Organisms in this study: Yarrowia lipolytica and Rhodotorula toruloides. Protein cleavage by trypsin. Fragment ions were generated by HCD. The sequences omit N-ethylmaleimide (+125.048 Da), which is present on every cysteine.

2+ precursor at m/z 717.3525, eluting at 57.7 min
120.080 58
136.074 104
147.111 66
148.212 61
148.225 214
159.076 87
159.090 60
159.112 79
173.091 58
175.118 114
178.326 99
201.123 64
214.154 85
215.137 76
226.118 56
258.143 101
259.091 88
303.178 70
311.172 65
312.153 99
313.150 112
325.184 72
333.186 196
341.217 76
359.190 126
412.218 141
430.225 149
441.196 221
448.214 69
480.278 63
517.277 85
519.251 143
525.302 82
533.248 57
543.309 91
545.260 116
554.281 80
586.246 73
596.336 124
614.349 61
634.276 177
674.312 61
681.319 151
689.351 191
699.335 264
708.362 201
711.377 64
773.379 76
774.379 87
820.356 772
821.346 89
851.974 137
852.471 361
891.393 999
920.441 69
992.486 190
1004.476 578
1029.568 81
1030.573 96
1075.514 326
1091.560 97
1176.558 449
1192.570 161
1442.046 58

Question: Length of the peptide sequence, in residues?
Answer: Residue count: 14.

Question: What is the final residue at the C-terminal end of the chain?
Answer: It is arginine (R).

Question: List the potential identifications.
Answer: TGVTALAWDADGTR [high]

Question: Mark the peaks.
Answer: y1 +R at 175.12, y3 +GT at 333.19, y4 +D at 448.21, y5 +A at 519.25, y6 +D at 634.28, y7 +W at 820.36, y8 +A at 891.39, y9 +L at 1004.48, y10 +A at 1075.51, y11 +T at 1176.56, b2 +TG at 159.08, b3 +V at 258.14, b4 +T at 359.19, b5 +A at 430.23, b6 +L at 543.31, b7 +A at 614.35, b5-H2O at 412.22, b6-H2O at 525.30, b7-H2O at 596.34, int(TA) at 173.09, int(VT) at 201.12, immonium W at 159.09